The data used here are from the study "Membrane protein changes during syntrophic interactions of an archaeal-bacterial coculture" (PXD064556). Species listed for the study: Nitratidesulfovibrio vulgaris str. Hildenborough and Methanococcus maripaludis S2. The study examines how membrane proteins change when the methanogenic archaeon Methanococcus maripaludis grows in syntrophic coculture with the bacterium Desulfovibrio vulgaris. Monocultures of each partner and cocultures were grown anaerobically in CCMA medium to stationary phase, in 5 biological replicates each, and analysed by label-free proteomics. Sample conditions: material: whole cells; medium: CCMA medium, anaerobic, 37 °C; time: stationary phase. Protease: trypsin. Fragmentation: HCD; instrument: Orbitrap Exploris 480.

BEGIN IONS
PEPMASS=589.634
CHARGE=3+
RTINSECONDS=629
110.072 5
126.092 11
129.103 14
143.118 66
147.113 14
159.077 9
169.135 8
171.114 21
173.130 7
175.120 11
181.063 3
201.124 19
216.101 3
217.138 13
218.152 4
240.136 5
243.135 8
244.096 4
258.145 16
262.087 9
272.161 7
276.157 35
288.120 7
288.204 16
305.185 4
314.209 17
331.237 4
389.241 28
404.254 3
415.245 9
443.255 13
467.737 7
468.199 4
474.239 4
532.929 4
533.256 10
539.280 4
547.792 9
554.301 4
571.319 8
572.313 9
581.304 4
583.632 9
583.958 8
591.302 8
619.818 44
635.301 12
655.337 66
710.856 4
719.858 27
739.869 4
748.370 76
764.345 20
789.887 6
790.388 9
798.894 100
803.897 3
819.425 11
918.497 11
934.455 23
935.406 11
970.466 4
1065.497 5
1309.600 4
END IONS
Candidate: GITGEAGSPARSEHEIR
Assignment confidence: 0.99
Mods: none
Formula: C72H119N25O27
Monoisotopic mass: 1765.8707 Da
Backbone bonds with an ion: 9 of 16
From protein: Uncharacterized protein (DVU_0262, Q72FF2)
Observed mass: 1765.880 Da
Order taken from the database: G1-I2, P9-E15
Annotation: H immonium 110.072, a2 143.118, int. TG 159.077, b2 171.114, y1 175.120, int. AGS 216.101, int. EI 243.135, b3 272.161, int. TGE 288.120, y2 288.204, y15^3 532.929, y9-17^2 539.280, y9^2 547.792, parent-18^3 583.632, parent-17^3 583.958, y10^2 591.302, y11^2 619.818, y12^2 655.337, y13-18^2 710.856, y13^2 719.858, y14^2 748.370, y15-18^2 789.887, y15-17^2 790.388, y15^2 798.894